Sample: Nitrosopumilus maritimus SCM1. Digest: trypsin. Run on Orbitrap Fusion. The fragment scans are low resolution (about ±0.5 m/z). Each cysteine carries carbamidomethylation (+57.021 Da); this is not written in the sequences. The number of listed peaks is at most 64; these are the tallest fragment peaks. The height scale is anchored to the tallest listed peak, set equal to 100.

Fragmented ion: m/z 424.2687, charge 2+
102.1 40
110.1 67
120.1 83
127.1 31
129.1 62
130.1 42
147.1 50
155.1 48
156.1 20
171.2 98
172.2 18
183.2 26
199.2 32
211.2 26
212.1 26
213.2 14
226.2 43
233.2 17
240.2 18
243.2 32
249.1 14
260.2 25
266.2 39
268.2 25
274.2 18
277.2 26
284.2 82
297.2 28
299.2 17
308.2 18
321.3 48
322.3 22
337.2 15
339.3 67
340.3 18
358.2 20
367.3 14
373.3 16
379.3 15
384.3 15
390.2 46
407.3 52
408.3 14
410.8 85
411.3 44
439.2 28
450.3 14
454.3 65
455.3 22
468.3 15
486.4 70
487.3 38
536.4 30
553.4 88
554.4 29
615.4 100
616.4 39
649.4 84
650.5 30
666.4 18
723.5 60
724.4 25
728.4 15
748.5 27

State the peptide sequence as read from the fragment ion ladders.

The neutral mass of the precursor (m/z 424.2687, 2+) is 846.523 Da.

y-ion series, C-terminus onward, starting at 19.018 (water plus a proton):
y1 147.1: +128.1 = K/Q
y2 260.2: +113.1 = L/I
y3 407.3: +147.1 = F
y4 536.4: +129.1 = E
y5 649.4: +113.0 = L/I
y6 748.5: +99.1 = V
Subtracting the last y ion from MH+: 99.0 = V

The match is the peptide VVIEFLK. Its calculated mass is 846.521 Da. Telling L from I or K from Q takes more than these masses.

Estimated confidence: 99%
Ions assigned:
147.1: y1
260.2: y2
407.3: y3
536.4: y4
649.4: y5
748.5: y6
199.2: b2
129.1: y1-H2O
171.2: a2
284.2: a3
120.1: imm(F)
408.3: y3 isotope
650.5: y5 isotope